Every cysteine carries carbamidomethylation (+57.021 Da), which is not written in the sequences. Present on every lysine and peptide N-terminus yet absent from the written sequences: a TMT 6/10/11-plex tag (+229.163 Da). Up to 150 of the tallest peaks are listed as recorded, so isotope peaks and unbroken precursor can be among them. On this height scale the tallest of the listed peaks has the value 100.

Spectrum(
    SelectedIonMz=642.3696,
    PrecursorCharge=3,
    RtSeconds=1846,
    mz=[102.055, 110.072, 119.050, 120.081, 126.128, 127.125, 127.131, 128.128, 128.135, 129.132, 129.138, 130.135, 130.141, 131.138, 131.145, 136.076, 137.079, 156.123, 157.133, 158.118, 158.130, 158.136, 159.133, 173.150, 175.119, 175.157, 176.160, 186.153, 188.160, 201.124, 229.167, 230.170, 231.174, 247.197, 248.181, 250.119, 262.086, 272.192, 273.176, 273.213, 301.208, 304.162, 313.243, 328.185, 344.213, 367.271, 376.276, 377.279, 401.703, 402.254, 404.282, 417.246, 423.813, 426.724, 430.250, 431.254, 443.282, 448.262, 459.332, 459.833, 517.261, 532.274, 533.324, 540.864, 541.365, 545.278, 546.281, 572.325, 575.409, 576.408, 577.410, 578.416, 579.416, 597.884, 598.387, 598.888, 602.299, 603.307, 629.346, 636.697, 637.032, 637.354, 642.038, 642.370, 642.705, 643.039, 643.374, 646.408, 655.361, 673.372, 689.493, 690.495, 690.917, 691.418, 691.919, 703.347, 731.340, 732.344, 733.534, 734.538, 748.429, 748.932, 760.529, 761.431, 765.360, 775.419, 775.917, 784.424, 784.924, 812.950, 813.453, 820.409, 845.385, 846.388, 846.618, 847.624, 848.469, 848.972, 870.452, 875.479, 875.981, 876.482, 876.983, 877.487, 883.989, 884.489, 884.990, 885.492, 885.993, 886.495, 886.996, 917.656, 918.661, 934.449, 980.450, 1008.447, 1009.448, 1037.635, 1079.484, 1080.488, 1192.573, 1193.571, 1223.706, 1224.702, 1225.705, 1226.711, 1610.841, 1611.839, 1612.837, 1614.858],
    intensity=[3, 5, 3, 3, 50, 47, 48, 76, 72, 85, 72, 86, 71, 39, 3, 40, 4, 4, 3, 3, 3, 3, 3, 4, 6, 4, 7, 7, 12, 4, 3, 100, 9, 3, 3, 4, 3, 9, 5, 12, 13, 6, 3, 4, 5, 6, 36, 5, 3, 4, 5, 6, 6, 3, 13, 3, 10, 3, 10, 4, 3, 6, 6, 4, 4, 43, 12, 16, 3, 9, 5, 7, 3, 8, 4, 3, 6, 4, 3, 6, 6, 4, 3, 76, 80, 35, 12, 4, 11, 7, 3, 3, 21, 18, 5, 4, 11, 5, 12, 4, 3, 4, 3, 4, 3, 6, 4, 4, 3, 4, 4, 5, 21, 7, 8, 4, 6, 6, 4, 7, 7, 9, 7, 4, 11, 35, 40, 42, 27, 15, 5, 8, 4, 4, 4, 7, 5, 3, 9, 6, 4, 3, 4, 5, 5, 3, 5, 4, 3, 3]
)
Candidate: AEDGENYAIKK
Est. probability: 0.99
Alternatives: none close
PTMs: only the fixed ones
Calculated mass: 1924.0874 Da
Intensity explained: 73%
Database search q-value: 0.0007
Precursor neutral mass: 1924.087 Da
Order not shown by the fragments: none
Fragment assignments: 102.06 = Imm-E, 126.13 = tag reporter, 127.13 = tag reporter, 127.13 = tag reporter, 128.13 = tag reporter, 128.14 = tag reporter, 129.13 = tag reporter, 129.14 = tag reporter, 130.14 = tag reporter, 130.14 = tag reporter, 131.14 = tag reporter, 131.15 = tag reporter, 136.08 = Imm-Y, 137.08 = Imm-Y 13C, 230.17 = cleaved tag, 231.17 = cleaved tag 13C, 273.21 = a1+, 301.21 = b1+, 367.27 = y2++, 376.28 = y1+, 377.28 = y1+ 13C, 402.25 = a2+, 423.81 = y3++, 430.25 = b2+, 431.25 = b2+ 13C, 459.33 = y4++, 459.83 = y4++ 13C, 540.86 = y5++, 541.37 = y5++ 13C, 545.28 = b3+, 546.28 = b3+ 13C, 597.88 = y6++, 598.39 = y6++ 13C, 598.89 = y6++ 13C2, 602.30 = b4+, 603.31 = b4+ 13C, 636.70 = precursor-NH3+++, 637.03 = precursor-NH3+++ 13C, 642.37 = precursor+++, 642.71 = precursor+++ 13C, 643.04 = precursor+++ 13C2, 643.37 = precursor+++ 13C3, 690.92 = y8++, 691.42 = y8++ 13C, 691.92 = y8++ 13C2, 703.35 = a5+, 731.34 = b5+, 732.34 = b5+ 13C, 733.53 = y2+, 734.54 = y2+ 13C, 748.43 = y9++, 748.93 = y9++ 13C, 775.42 = b10++, 775.92 = b10++ 13C, 812.95 = y10++, 813.45 = y10++ 13C, 845.39 = b6+, 846.39 = b6+ 13C, 846.62 = y3+, 847.62 = y3+ 13C, 917.66 = y4+, 918.66 = y4+ 13C, 980.45 = a7+, 1008.45 = b7+, 1009.45 = b7+ 13C, 1079.48 = b8+, 1080.49 = b8+ 13C, 1192.57 = b9+, 1193.57 = b9+ 13C

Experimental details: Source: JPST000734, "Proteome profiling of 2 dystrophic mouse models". The sample was taken from Mus musculus. Recorded for this sample: strain: C57BL/6 background; material: tibialis anterior muscle; health: mixed: healthy and Duchenne muscular dystrophy models; time: 16 weeks of age; multiplexed genotypes: wild type, mdx, mdx52 (3 mice each); fraction: IEF fraction 63. Digestion protease: trypsin. These are HCD spectra acquired on Q Exactive.